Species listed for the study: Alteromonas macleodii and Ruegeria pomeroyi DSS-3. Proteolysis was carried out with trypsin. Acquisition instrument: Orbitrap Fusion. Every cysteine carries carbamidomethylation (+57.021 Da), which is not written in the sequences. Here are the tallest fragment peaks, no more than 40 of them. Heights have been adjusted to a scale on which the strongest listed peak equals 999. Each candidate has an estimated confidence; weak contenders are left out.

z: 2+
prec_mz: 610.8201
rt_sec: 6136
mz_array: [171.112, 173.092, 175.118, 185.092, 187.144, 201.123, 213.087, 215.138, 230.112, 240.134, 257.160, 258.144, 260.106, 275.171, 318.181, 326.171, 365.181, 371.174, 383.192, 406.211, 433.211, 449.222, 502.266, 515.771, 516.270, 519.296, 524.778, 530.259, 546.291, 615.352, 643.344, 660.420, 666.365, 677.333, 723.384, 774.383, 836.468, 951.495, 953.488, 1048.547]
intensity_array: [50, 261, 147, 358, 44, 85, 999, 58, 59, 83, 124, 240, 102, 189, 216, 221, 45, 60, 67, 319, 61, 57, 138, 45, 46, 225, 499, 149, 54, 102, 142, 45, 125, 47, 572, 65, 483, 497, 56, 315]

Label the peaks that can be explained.
275.171 -> y2+ +QK, 406.211 -> y3+ +M, 519.296 -> y4+ +L, 666.365 -> y5+ +F, 723.384 -> y6+ +G, 836.468 -> y7+ +L, 951.495 -> y8+ +D, 1048.547 -> y9+ +P, 524.778 -> y9++, 173.092 -> b2+ +TA, 257.160 -> y2-H2O+, 258.144 -> y2-NH3+, 502.266 -> y4-NH3+, 515.771 -> y9-H2O++, 516.270 -> y9-NH3++, 171.112 -> int(LG), 185.092 -> int(PD-CO), 213.087 -> int(PD), 260.106 -> int(MQ), 318.181 -> int(LGF), 326.171 -> int(PDL), 383.192 -> int(PDLG), 449.222 -> int(GFLM), 530.259 -> int(PDLGF), 643.344 -> int(PDLGFL)

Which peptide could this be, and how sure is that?
TAPDLGFLMQK 99%

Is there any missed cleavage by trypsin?
The peptide contains none.